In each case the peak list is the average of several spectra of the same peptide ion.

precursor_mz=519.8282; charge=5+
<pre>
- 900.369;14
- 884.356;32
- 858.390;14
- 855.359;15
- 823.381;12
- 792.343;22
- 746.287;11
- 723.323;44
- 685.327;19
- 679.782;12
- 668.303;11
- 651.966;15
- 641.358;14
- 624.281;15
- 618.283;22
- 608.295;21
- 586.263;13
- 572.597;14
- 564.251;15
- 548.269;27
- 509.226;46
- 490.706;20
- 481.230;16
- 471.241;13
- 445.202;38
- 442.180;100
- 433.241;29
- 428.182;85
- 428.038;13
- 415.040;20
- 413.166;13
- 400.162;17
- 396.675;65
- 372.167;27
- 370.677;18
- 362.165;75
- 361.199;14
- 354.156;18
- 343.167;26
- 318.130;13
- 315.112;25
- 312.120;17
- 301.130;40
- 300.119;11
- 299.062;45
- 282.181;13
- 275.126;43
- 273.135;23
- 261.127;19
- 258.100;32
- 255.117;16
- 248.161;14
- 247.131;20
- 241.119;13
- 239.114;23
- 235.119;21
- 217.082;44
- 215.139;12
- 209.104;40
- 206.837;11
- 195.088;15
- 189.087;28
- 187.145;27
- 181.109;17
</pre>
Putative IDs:
#1 (+42.01)-ATDT(+79.97)LTHATAHAHEHGHHDAGGTK | long shot, 25%
#2 (+42.01)-ATDTLTHAT(+79.97)AHAHEHGHHDAGGTK | long shot, 25%
#3 (+42.01)-AT(+79.97)DTLTHATAHAHEHGHHDAGGTK | long shot, 25%
#4 (+42.01)-ATDTLT(+79.97)HATAHAHEHGHHDAGGTK | long shot, 10%
Positional isomers that this scan does not fully resolve.
Protein match: Cytochrome bo(3) ubiquinol oxidase subunit 3 (cyoC, P0ABJ3); Species: Escherichia coli
Fragment matches, assuming the first:
248.161,y(2)
433.241,y(5)
548.269,y(6)
685.327,y(7)
343.167,y(7)^2
624.281,y(18)^3
668.303,y(7)-17
564.251,y(11)-18^2
858.390,y(17)-18^2
312.120,b(3)-18
413.166,b(4)-98
608.295,b(12)-98^2

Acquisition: The sample originates from Escherichia coli. Fragmentation type: HCD.